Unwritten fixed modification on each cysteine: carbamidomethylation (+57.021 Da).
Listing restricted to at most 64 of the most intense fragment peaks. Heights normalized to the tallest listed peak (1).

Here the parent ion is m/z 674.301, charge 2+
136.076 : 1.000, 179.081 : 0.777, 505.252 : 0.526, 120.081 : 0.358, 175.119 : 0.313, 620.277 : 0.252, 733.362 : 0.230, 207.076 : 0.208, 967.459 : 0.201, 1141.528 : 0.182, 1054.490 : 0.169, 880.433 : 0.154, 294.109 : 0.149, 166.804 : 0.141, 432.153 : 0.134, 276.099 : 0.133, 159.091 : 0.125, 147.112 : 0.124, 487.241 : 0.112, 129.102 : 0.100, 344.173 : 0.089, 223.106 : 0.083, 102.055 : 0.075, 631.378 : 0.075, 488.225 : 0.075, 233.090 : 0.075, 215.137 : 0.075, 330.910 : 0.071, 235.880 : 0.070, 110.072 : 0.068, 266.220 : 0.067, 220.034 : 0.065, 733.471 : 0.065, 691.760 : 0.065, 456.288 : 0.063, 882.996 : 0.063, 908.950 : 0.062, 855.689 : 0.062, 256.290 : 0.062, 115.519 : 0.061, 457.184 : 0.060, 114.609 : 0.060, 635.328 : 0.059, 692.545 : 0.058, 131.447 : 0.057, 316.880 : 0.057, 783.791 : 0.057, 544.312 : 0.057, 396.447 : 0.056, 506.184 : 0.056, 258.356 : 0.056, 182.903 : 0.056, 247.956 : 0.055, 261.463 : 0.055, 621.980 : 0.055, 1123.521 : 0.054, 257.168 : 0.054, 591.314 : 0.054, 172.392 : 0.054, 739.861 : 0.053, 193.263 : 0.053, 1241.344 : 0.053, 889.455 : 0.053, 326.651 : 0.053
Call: [Carbamyl]-YSSSFLDSGWR (0.99)
Modifications: carbamylation on the N-terminus | Formula: C60H82N16O20 | Calculated monoisotopic mass: 1346.5891 Da | Matched intensity: 63% | Bonds covered: 8 of 10 | Protein match: Phosphofurin acidic cluster sorting protein 1 (PACS1, Q6VY07) | Position in protein: 680-690 | Neutral mass: 1346.587 Da
Matched peaks:
ion	m/z
y(1)	175.12
y(4)	505.25
y(5)	620.28
y(6)	733.36
y(7)	880.43
y(8)	967.46
y(9)	1054.49
y(10)	1141.53
b(1)	207.08
b(2)	294.11
y(2)-NH3	344.17
y(4)-H2O	487.24
y(4)-NH3	488.23
y(10)-H2O	1123.52
b(2)-H2O	276.10
a(1)	179.08
Imm-F	120.08
Imm-Y	136.08
Imm-W	159.09

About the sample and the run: In terms of species, the sample is from Homo sapiens. Experimental condition: clinical group: histologically normal; time: adult; material: CD4+ T cells; extract: basic reversed-phase peptide fractionation; method: basic reversed-phase fractionation, LTQ Orbitrap Velos; fraction: 23. Proteins were digested with trypsin. Fragmentation type: HCD.